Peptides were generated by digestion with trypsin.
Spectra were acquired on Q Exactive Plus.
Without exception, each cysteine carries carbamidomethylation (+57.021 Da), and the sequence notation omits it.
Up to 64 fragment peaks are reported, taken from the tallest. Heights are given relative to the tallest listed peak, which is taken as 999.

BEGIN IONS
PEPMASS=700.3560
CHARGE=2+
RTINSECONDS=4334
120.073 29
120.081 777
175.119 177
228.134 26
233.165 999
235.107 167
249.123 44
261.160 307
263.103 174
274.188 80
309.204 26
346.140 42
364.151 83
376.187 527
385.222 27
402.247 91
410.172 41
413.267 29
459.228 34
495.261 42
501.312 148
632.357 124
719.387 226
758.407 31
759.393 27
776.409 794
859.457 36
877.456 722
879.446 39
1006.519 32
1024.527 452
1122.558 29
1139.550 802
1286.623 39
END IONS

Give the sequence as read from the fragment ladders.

With m/z 700.3560 and charge 2+, the precursor has a neutral mass of 1398.697 Da.

Here is the y series, read from the C-terminus and starting from water plus a proton (19.018):
y1 175.119: +156.101 = R
y2 274.188: +99.069 = V
y3 402.247: +128.059 = Q
y4 501.312: +99.065 = V
y5 632.357: +131.045 = M
y6 719.387: +87.030 = S
y7 776.409: +57.022 = G
y8 877.456: +101.047 = T
y9 1024.527: +147.071 = F
y10 1139.550: +115.023 = D
y11 1286.623: +147.073 = F
Spacing between the final y ion and MH+: 113.08 = L/I

b-ion series, N-terminus onward, starting at 1.007 (a proton):
b2 261.160: +260.153 = possibly F + L/I (order not shown)
b3 376.187: +115.027 = D

So the match is LFDFTGSMVQVR, and its mass works out to 1398.697 Da. The masses do not tell L from I, so that choice is not read from the ladders.

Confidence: very strong
Fragment matches: [(175.119, "y1"), (274.188, "y2"), (402.247, "y3"), (501.312, "y4"), (632.357, "y5"), (719.387, "y6"), (776.409, "y7"), (877.456, "y8"), (1024.527, "y9"), (1139.550, "y10"), (1286.623, "y11"), (261.160, "b2"), (376.187, "b3"), (385.222, "y3-17"), (1006.519, "y9-18"), (233.165, "a2"), (228.134, "internal VQ"), (235.107, "internal FD-28"), (249.123, "internal FT"), (263.103, "internal FD"), (346.140, "internal DFT-18"), (364.151, "internal DFT"), (410.172, "internal FDF"), (120.081, "imm. F")]